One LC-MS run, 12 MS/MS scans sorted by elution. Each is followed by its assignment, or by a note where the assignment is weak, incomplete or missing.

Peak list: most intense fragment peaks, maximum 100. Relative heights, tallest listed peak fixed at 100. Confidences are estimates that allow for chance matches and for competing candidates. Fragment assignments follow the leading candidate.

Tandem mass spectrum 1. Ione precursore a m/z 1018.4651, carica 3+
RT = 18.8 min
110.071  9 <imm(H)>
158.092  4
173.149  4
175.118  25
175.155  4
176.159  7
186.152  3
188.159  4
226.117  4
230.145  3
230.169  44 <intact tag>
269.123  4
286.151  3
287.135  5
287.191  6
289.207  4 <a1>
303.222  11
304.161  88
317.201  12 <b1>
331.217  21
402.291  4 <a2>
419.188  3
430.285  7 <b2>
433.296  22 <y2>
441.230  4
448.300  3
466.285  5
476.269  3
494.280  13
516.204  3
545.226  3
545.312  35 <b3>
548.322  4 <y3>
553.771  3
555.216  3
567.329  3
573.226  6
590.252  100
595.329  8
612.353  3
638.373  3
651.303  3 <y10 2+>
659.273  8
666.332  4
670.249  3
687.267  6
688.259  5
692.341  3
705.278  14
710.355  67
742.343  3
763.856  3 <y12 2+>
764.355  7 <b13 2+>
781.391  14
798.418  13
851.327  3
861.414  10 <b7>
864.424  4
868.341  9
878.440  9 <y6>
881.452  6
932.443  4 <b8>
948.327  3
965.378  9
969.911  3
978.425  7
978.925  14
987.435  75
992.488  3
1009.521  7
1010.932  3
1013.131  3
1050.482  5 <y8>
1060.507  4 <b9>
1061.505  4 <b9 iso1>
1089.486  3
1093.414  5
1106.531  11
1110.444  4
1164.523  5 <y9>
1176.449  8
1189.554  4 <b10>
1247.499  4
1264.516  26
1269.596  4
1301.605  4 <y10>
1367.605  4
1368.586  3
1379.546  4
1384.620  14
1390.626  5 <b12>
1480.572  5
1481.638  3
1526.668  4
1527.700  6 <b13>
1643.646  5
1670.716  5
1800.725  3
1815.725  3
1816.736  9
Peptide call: [+229.1629]-SLN[+0.9840]GGSDAQESNHPQHNGDSNEDGK[+229.1629] 0.99
Elemental formula: C116[13C]8H191N37[15N]2O51
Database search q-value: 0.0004
Source protein: PC4 and SFRS1-interacting protein (Psip1, Q99JF8)
Order not fixed by the main ion series: G4-D7, S11-N12, P14-Q15, G18-D19, S20-E22, G24-K25

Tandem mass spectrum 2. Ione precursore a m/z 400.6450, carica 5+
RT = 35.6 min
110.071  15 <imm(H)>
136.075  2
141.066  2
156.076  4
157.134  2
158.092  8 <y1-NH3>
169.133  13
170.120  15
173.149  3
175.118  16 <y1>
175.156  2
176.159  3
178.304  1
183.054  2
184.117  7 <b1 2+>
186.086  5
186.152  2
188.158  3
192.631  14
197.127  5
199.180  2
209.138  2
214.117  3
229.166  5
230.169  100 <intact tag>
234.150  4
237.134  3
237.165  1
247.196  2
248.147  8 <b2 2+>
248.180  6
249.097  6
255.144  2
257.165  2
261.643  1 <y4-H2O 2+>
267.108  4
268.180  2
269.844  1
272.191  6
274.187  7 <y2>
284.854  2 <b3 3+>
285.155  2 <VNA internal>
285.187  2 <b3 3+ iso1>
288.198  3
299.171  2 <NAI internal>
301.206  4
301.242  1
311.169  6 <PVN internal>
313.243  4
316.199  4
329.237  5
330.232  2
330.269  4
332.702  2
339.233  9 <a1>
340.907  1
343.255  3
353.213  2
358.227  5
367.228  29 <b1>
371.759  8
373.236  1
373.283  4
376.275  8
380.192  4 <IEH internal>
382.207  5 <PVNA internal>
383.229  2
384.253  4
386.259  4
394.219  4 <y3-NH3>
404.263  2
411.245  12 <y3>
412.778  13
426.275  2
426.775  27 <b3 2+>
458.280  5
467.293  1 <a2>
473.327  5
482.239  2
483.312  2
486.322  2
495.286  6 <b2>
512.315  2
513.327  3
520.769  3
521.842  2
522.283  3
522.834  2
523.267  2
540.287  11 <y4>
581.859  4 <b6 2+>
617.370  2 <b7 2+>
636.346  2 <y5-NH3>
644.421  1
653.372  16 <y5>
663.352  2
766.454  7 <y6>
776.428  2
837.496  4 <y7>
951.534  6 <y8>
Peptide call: [+229.1629]-HQK[+229.1629]PVNAIIEHVR 0.99
Elemental formula: C84[13C]8H153N25[15N]2O22
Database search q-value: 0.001
Order not fixed by the main ion series: P4-V5

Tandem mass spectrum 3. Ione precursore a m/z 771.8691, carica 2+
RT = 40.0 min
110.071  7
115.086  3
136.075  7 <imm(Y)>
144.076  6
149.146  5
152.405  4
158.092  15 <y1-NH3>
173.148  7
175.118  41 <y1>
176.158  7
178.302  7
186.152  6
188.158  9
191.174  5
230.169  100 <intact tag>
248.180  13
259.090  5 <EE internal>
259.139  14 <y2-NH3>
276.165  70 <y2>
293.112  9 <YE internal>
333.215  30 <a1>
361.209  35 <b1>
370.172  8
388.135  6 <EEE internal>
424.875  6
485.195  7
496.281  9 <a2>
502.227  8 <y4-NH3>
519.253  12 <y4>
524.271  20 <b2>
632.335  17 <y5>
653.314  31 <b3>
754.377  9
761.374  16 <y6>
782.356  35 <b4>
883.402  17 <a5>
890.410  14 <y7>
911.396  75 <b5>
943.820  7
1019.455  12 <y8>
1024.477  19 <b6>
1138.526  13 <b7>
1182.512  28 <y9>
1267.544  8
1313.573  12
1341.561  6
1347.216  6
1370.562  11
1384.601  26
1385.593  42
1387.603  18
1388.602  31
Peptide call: [+229.1629]-MYEEEINETR 0.99
Elemental formula: C62[13C]4H104N15[15N]O24S
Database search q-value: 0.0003
Order not fixed by the main ion series: none

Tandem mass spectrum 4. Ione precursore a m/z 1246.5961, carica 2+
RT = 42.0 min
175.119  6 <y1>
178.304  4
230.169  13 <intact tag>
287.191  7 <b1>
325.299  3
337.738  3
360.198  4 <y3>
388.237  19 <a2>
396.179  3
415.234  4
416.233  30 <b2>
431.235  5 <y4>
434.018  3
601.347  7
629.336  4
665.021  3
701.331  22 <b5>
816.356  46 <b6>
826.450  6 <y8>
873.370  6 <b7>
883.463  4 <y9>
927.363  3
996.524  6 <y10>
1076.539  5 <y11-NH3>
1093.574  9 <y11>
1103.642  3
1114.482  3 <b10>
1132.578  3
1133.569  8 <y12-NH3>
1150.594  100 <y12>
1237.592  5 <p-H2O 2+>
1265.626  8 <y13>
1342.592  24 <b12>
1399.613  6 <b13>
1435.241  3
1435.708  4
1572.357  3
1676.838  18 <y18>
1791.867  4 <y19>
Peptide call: [+229.1629]-GEP[+15.9949]GDDGPSGLDGPP[+15.9949]GPQGLAGQR 0.70

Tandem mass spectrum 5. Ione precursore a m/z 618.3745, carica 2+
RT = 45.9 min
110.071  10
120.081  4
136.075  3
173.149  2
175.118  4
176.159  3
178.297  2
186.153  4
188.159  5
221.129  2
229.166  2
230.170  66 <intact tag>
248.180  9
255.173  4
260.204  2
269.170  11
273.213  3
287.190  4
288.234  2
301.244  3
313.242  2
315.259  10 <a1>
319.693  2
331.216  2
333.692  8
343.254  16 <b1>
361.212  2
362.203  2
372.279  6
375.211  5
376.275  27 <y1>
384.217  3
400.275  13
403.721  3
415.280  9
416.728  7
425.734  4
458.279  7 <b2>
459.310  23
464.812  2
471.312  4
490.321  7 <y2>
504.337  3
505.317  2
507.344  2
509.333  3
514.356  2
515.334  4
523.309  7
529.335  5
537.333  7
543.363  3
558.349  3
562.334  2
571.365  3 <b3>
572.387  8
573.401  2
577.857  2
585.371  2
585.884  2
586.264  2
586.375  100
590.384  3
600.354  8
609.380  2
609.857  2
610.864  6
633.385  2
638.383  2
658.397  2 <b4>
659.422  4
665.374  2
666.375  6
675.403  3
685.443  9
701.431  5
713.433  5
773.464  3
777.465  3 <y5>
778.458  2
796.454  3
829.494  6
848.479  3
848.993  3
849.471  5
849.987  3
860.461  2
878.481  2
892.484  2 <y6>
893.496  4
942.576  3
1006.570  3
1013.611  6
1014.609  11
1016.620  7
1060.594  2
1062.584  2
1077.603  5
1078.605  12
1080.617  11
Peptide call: [+229.1629]-LDLSSNK[+229.1629] picked at isotope +1 0.70

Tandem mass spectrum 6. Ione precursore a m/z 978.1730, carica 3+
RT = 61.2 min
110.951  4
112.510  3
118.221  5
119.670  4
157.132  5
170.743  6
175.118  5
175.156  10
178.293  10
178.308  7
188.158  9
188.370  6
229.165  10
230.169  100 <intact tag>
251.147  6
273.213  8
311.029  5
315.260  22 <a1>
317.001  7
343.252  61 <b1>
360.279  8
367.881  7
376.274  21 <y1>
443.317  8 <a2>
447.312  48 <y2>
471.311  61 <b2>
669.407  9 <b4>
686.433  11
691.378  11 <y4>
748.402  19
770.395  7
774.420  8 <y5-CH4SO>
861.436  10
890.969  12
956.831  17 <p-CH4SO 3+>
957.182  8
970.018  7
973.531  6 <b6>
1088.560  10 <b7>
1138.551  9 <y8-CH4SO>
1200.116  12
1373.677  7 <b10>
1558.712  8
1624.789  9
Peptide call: [+229.1629]-LQPTW[+3.9949]NDLGDK[+229.1629]YNSM[+15.9949]EDAK[+229.1629] 0.85
Elemental formula: C119[13C]12H205N28[15N]3O42S
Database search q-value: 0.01
Order not fixed by the main ion series: P3-T4, W5-N6, L8-D10, K11-M15, E16-D17

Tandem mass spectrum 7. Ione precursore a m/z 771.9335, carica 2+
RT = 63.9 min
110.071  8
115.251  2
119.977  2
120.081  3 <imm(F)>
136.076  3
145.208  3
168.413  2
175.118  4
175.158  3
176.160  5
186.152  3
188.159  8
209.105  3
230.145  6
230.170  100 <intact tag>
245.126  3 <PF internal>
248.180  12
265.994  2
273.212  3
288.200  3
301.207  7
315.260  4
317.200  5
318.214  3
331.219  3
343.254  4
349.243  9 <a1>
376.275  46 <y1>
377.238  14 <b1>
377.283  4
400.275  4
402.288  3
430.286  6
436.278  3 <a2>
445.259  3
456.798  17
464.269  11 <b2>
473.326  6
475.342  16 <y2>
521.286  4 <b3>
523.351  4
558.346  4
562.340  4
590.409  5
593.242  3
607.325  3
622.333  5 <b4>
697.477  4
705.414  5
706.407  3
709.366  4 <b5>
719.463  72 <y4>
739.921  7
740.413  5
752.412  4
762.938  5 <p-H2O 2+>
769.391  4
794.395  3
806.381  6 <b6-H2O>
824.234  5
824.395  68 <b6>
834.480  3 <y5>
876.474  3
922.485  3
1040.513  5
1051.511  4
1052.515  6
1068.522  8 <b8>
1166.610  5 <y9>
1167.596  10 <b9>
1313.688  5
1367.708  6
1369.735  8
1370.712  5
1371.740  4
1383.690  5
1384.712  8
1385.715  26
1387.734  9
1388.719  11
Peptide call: [+229.1629]-FSGTSDPFVK[+229.1629] 0.99
Elemental formula: C66[13C]8H113N13[15N]2O20
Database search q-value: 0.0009
Order not fixed by the main ion series: P7-F8

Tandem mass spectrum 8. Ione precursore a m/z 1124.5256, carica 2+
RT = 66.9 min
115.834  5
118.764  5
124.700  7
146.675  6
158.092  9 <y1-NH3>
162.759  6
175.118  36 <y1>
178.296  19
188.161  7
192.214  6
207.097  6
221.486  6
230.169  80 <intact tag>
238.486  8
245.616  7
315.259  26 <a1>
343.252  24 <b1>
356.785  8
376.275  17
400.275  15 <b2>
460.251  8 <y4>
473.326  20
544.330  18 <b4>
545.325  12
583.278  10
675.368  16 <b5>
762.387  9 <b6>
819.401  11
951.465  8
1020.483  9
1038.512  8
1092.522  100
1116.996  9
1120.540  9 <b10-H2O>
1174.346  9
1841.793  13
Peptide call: [+229.1629]-LGGSMSGMSTVTGGM[+15.9949]GMGLDR picked at isotope +1 0.35; [+229.1629]-LGGSMSGMSTVTGGMGM[+15.9949]GLDR picked at isotope +1 0.30; [+229.1629]-LGGSMSGM[+15.9949]STVTGGMGMGLDR picked at isotope +1 0.25
Source protein: Isoform 3 of Myelin expression factor 2 (Myef2, Q8C854-1)

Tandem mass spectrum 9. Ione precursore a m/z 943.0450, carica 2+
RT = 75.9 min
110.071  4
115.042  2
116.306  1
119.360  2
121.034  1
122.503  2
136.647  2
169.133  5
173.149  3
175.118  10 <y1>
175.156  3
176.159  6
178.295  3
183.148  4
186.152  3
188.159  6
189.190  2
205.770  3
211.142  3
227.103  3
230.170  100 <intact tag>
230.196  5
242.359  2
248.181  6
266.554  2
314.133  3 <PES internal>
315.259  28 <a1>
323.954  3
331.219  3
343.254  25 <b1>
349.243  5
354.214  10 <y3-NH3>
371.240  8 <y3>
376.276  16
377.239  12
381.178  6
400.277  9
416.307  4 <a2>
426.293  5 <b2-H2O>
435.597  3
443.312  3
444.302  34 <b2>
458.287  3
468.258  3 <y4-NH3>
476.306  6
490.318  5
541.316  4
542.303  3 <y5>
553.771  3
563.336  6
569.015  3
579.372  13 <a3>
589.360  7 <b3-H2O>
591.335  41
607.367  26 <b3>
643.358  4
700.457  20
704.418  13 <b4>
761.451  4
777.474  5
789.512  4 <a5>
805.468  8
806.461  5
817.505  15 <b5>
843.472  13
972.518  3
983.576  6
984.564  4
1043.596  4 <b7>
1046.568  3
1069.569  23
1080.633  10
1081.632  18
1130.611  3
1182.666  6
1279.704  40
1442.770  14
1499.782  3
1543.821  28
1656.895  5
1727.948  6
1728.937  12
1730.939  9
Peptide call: [+229.1629]-ITYPLPESLVGNPVR picked at isotope +1 0.99
Elemental formula: C84[13C]4H143N20[15N]O24
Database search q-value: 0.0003
Source protein: Reelin (RELN, P78509)
Order not fixed by the main ion series: P6-E7, S8-V10, G11-N12, P13-V14

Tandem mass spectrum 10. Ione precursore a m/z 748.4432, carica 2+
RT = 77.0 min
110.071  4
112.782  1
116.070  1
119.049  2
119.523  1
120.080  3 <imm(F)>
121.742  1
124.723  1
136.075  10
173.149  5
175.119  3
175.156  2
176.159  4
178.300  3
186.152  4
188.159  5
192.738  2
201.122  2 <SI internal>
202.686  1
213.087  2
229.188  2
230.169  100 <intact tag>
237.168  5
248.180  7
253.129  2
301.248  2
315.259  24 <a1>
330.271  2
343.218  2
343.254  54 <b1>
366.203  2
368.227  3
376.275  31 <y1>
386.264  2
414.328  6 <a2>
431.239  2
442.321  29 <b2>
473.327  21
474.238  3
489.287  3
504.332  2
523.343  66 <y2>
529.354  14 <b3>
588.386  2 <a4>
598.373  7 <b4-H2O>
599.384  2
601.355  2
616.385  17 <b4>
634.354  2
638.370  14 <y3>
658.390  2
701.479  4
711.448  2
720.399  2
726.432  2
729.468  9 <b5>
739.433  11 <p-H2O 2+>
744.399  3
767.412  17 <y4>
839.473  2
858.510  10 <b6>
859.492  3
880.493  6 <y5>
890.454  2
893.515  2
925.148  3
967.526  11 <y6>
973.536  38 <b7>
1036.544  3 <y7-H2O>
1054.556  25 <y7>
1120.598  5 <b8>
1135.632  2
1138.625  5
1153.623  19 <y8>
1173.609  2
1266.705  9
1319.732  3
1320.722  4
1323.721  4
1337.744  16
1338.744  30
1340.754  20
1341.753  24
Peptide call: [+229.1629]-LVSSIEDFK[+229.1629] 0.99
Elemental formula: C63[13C]8H116N12[15N]2O20
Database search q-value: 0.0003
Order not fixed by the main ion series: none

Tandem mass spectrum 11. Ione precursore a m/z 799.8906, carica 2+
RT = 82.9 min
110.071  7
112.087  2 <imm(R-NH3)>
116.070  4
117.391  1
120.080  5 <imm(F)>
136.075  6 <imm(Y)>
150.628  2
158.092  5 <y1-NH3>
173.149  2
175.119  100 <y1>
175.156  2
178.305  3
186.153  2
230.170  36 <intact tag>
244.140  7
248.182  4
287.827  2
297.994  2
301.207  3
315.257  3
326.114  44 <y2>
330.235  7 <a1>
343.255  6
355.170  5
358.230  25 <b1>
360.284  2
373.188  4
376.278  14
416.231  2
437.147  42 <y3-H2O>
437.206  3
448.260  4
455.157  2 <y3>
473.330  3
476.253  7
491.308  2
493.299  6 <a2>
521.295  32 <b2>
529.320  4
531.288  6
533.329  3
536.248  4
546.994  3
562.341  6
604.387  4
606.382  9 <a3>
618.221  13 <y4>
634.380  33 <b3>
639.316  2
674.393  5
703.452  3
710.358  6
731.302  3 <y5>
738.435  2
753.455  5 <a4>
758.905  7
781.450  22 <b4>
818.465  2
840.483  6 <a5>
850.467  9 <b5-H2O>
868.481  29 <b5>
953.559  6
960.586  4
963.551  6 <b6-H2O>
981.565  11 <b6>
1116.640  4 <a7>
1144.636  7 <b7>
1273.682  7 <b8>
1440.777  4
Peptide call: [+229.1629]-QYLFSLYEC[+47.9847]R 0.90
Elemental formula: C69[13C]4H108N15[15N]O22S
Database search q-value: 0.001
Order not fixed by the main ion series: none

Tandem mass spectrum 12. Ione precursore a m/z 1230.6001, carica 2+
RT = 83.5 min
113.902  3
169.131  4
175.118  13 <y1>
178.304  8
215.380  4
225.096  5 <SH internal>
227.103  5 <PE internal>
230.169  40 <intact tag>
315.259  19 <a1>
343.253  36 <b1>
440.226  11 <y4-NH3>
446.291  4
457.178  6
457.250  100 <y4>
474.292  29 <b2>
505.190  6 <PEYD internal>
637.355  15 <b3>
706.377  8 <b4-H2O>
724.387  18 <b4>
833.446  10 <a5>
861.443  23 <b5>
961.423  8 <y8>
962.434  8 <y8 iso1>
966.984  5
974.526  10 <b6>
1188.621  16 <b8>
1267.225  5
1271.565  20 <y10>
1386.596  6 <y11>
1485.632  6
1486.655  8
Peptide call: [+229.1629]-IMYSHLVDYFPEYDGPQR picked at isotope +1 0.99
Elemental formula: C111[13C]4H164N25[15N]O32S
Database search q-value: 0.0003
Order not fixed by the main ion series: Y9-F10, P11-D14, G15-Q17

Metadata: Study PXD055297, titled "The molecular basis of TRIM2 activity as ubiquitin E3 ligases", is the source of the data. Species in the dataset: Homo sapiens and Mus musculus. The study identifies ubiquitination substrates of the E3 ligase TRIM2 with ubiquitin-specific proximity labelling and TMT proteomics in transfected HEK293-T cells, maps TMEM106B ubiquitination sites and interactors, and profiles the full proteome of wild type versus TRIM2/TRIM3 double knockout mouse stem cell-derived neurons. Recorded for this sample: method: TMT isobaric labelling, high pH reversed-phase fractionation, nanoLC-MS/MS DDA; fraction: fraction 3. Digested with trypsin. How were the ions fragmented? By HCD.